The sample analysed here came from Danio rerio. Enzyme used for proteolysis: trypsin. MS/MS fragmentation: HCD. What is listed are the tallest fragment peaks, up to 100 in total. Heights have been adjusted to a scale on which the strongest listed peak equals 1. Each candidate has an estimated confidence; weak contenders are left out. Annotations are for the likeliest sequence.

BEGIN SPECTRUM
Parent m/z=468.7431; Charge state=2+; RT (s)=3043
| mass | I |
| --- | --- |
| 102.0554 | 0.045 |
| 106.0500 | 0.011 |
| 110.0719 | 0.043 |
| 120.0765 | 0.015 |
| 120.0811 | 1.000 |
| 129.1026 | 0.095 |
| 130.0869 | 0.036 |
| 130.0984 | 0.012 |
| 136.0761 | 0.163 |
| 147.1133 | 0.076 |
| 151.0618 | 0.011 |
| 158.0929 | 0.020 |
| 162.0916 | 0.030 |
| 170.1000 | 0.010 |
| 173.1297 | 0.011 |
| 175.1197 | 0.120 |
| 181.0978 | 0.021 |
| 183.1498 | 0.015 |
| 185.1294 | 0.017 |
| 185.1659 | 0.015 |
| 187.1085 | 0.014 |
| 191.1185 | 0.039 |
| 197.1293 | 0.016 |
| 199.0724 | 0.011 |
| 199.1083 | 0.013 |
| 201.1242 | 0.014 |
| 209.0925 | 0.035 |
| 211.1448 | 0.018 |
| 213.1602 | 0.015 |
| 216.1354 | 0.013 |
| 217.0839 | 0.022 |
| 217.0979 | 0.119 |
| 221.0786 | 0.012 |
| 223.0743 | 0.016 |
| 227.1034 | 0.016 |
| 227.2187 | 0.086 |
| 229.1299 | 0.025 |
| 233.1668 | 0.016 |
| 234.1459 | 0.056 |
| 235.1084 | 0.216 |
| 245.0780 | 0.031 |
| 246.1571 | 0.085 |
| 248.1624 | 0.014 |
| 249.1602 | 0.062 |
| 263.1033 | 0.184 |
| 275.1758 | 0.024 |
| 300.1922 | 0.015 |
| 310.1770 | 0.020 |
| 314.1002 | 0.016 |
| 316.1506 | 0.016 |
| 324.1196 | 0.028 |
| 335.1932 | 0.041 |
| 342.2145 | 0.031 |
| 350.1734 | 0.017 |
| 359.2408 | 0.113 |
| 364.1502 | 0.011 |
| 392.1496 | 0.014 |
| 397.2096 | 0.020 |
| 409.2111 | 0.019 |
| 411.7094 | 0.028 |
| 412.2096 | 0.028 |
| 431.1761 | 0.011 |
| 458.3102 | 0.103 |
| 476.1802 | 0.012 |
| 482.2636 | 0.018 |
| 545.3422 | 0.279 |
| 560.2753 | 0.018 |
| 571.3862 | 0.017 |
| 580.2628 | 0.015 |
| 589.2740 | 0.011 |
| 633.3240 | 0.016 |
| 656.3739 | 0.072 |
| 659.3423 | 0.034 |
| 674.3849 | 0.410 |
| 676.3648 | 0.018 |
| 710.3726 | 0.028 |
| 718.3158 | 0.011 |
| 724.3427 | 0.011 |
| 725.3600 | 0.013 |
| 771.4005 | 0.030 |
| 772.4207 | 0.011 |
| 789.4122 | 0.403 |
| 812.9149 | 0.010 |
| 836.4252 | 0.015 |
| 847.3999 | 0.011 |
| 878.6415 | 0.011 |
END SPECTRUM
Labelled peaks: 175.1197 is y1, 246.1571 is y2, 359.2408 is y3, 458.3102 is y4, 545.3422 is y5, 674.3849 is y6, 789.4122 is y7, 263.1033 is b2, 392.1496 is b3, 158.0929 is y1-NH3, 229.1299 is y2-NH3, 342.2145 is y3-NH3, 656.3739 is y6-H2O, 771.4005 is y7-H2O, 235.1084 is a2, 364.1502 is a3, 185.1294 is internal IA, 185.1659 is internal VI-CO, 187.1085 is internal SV, 199.0724 is internal ES-H2O, 213.1602 is internal VI, 217.0839 is internal ES, 245.0780 is internal DE, 300.1922 is internal SVI, 316.1506 is internal ESV, 431.1761 is internal DESV, 102.0554 is E immonium, 120.0811 is F immonium
Peptide: FDESVIAR - 99%
PTMs: none
Precursor mass error: +0.4 ppm
Explained intensity: 67%
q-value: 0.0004
From protein: Trafficking protein particle complex subunit 5 (trappc5, Q6DGL5)
Residues: 174-181
Neutral mass: 935.472 Da
Order not fixed by the main ion series: none